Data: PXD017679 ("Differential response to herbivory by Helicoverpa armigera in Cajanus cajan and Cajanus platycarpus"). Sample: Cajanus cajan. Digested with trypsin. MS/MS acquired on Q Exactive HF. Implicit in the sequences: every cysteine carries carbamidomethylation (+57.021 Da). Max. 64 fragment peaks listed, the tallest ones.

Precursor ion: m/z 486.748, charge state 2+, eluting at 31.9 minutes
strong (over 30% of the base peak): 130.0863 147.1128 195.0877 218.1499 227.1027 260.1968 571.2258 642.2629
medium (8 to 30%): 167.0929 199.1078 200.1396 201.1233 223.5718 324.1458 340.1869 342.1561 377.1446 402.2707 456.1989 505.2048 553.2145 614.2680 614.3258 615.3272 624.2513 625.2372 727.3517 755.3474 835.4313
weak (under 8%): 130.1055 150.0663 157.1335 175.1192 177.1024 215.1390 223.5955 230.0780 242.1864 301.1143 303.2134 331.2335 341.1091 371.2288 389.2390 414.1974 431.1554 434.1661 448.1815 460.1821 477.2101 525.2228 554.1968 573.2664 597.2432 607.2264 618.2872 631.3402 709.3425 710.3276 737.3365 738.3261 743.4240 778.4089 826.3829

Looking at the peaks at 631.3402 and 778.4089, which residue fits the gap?
The difference is 147.0687, which corresponds to phenylalanine (F), residue mass 147.0684.

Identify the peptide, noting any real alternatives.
{"HGFNDAIAK": "confident"}

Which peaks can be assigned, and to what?
y1-NH3 130.0863
y1 147.1128
a2 167.0929
b2 195.0877
y2-H2O 200.1396
y2-NH3 201.1233
y2 218.1499
int(ND) 230.0780
int(NDA) 301.1143
b3-H2O 324.1458
y3 331.2335
b3 342.1561
int(FND) 377.1446
y4 402.2707
int(NDAI) 414.1974
int(GFND) 434.1661
int(FNDA) 448.1815
b4 456.1989
b5-H2O 553.2145
b5-NH3 554.1968
b5 571.2258
a6 614.2680
b6-H2O 624.2513
b6-NH3 625.2372
y6 631.3402
b6 642.2629
a7 727.3517
b7-H2O 737.3365
b7-NH3 738.3261
b7 755.3474
y7 778.4089
b8 826.3829
y8 835.4313

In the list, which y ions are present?
y1, y2, y3, y4, y6, y7 and y8.